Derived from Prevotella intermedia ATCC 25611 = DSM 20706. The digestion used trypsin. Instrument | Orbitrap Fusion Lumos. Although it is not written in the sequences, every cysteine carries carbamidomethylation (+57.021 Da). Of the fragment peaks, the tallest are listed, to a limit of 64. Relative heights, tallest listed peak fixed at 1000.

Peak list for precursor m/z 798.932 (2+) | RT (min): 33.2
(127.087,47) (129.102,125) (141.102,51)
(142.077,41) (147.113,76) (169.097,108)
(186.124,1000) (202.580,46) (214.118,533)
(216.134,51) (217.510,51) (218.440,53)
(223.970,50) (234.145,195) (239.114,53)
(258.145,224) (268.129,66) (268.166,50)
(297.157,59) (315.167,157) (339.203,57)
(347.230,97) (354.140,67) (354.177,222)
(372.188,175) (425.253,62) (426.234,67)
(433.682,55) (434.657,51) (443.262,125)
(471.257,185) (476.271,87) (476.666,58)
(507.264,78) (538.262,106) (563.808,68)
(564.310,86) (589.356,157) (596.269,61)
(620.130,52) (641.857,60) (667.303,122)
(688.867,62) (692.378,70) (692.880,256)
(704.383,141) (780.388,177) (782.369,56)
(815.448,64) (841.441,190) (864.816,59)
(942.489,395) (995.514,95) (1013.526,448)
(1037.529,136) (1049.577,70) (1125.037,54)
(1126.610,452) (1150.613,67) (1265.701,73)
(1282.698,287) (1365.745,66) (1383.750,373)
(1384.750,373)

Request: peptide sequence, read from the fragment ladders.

The neutral mass of the precursor (m/z 798.932, 2+) is 1595.849 Da.

y ions, from the C-terminus, starting at water plus a proton (19.018):
y1 147.113: +128.095 = K
y2 234.145: +87.032 = S
y3 347.230: +113.085 = L/I
y4 476.271: +129.041 = E
y5 589.356: +113.085 = L/I
y6 704.383: +115.027 = D
y7 841.441: +137.058 = H
y8 942.489: +101.048 = T
y9 1013.526: +71.037 = A
y10 1126.610: +113.084 = L/I
y 1282.698: +156.088 = a gap that fits R, or G + V (order open)
y 1383.750: +101.052 = T
Last y -> MH+ (whole peptide): 213.11 = a gap that fits G + R, or N + V (order open)

Reading the b ions from the N-terminus, with a proton (1.007) as the start:
b2 214.118: +213.111 = a gap that fits G + R, or N + V (order open)
b3 315.167: +101.049 = T
b4 372.188: +57.021 = G
b5 471.257: +99.069 = V

The steps fix [213.111 Da]TGVLATHDLELSK, where a mass stands for residues that they leave open. L stands for leucine or isoleucine, which have the same mass.

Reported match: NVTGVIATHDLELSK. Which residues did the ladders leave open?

213.111 Da is NV, whose residues add up to 213.111.
Whole peptide: calculated 1595.852 Da, measured 1595.849.

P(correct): 99%
Peaks accounted for:
mz,ion
186.124,a2
214.118,b2
1126.610,y10
1013.526,y9
942.489,y8
1384.750,y13 iso1
1383.750,y13
1282.698,y12
258.145,int VTG
354.177,b4-H2O
234.145,y2
841.441,y7
471.257,b5
372.188,b4
589.356,y5
315.167,b3
704.383,y6
129.102,y1-H2O
443.262,a5
347.230,y3
995.514,y9-H2O
476.271,y4
564.310,y10²⁺ iso1
507.264,y9²⁺
147.113,y1
692.378,y13²⁺
563.808,y10²⁺
354.140,int THD
1365.745,y13-H2O
641.857,y12²⁺
297.157,b3-H2O
239.114,int TH
216.134,y2-H2O